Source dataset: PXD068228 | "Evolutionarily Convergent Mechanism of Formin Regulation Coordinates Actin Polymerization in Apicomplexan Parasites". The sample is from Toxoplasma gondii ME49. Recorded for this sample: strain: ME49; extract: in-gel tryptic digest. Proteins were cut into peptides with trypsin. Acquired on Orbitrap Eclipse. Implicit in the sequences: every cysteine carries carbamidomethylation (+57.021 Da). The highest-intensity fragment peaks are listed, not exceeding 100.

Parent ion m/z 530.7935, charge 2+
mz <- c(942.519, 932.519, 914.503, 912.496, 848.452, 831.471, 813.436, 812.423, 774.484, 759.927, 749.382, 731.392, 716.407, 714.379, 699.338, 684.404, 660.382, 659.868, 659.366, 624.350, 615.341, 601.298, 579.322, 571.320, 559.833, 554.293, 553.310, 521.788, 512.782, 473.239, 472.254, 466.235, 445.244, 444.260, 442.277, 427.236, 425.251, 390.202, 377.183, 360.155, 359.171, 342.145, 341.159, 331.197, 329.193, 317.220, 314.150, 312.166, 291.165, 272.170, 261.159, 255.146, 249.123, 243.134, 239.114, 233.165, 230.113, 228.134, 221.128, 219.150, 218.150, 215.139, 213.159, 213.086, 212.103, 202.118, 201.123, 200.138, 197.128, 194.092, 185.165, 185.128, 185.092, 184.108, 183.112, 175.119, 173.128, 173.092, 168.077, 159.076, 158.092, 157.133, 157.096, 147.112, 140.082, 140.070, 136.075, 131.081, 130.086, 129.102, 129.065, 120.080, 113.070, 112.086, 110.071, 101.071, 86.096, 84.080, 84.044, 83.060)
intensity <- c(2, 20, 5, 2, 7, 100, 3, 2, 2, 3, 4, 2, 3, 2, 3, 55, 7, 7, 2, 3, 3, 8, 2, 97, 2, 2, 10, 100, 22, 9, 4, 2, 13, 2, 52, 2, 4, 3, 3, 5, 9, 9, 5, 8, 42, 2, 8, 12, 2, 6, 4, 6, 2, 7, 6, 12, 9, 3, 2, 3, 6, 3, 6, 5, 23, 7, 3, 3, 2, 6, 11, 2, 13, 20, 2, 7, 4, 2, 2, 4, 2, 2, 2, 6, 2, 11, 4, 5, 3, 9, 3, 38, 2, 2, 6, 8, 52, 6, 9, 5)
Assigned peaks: 84.04 -> imm. E-H2O; 86.10 -> imm. L/I; 101.07 -> a1; 112.09 -> imm. R-NH3; 120.08 -> imm. F; 158.09 -> y1-NH3; 175.12 -> y1; 202.12 -> a2; 212.10 -> b2-H2O; 213.09 -> b2-NH3; 215.14 -> internal IE-CO; 221.13 -> internal TF-CO; 230.11 -> b2; 233.17 -> internal FI-CO; 243.13 -> internal IE; 249.12 -> internal TF; 255.15 -> y2-NH3; 261.16 -> internal FI; 272.17 -> y2; 312.17 -> y3-NH3; 329.19 -> y3; 359.17 -> b3-H2O; 360.16 -> b3-NH3; 377.18 -> b3; 390.20 -> internal FIE; 425.25 -> y4-NH3; 442.28 -> y4; 472.25 -> b4-H2O; 473.24 -> b4-NH3; 521.79 -> prec-H2O++; 553.31 -> y5-H2O; 554.29 -> y5-NH3; 571.32 -> y5; 601.30 -> b5-H2O; 684.40 -> y6; 714.38 -> b6-H2O; 831.47 -> y7; 914.50 -> y8-H2O; 932.52 -> y8
Candidates, best first: {"QTFIEIGPR": 0.99}
Calculated monoisotopic mass: 1059.5713 Da | Explained intensity: 72% | Bond coverage: 8 of 8 | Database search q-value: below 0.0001 | Observed mass: 1059.572 Da | Residues whose order the peaks leave open: none